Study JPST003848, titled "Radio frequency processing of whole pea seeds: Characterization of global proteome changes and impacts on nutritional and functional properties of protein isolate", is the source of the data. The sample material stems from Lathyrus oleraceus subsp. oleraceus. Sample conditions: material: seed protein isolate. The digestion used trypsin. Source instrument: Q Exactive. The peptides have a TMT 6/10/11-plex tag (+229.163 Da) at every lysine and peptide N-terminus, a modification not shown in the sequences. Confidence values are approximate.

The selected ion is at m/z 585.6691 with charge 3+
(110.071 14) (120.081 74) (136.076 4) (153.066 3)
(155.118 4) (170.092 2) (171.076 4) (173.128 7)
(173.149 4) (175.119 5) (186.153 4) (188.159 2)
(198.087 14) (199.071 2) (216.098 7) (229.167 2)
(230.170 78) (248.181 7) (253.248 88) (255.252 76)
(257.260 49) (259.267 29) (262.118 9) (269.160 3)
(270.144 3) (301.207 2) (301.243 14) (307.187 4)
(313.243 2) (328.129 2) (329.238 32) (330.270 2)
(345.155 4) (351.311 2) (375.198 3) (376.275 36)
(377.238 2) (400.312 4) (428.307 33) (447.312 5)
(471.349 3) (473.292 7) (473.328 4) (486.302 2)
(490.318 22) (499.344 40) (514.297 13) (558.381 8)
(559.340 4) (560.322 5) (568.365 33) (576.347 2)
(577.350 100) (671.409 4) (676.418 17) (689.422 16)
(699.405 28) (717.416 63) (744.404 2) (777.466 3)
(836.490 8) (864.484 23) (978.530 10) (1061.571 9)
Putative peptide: VVASMFNTVSNK (0.99)
Mods: only the fixed ones; Chemical formula: C72[13C]8H133N17[15N]2O22S; Calculated mass: 1753.9802 Da; Error: +3.0 ppm
Fragment matches:
120.081 immonium F
198.087 NT-H2O internal
216.098 NT internal
230.170 intact tag
262.118 FN internal
301.243 a1
329.238 b1
376.275 y1
400.312 a2
428.307 b2
471.349 a3
473.292 y2-NH3
490.318 y2
499.344 b3
559.340 y3-H2O
560.322 y3-NH3
568.365 b4-H2O
577.350 y3
676.418 y4
689.422 a5
699.405 b5-H2O
717.416 b5
777.466 y5
836.490 a6
864.484 b6
978.530 b7
1061.571 b8-H2O